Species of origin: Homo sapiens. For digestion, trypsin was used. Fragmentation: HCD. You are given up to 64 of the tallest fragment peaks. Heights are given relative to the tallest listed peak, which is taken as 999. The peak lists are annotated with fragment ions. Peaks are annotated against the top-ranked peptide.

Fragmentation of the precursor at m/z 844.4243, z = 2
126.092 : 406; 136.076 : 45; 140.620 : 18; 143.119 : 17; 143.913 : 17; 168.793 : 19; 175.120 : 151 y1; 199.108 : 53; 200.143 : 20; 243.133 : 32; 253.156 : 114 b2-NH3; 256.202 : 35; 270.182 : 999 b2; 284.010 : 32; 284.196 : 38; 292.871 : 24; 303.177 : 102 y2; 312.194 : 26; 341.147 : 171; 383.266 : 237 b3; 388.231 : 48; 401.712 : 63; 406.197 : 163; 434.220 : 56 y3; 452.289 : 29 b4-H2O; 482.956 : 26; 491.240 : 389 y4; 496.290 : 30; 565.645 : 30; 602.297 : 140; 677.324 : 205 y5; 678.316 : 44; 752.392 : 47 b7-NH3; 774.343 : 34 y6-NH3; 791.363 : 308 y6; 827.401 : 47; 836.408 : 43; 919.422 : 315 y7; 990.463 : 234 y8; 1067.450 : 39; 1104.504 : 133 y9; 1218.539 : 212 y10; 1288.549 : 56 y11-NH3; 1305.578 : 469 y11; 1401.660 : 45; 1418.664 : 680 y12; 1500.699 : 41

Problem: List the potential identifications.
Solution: (ac)-VKLSNNAQNWGMQR, 98%

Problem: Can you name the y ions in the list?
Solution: y1, y2, y3, y4, y5, y6, y7, y8, y9, y10, y11 and y12.

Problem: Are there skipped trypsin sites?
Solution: Cleavage was missed after K2, for a total of 1.

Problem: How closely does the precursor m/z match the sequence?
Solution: The mass error is +4.8 ppm, as the calculated m/z is 844.4203.

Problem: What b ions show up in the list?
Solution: b2 and b3.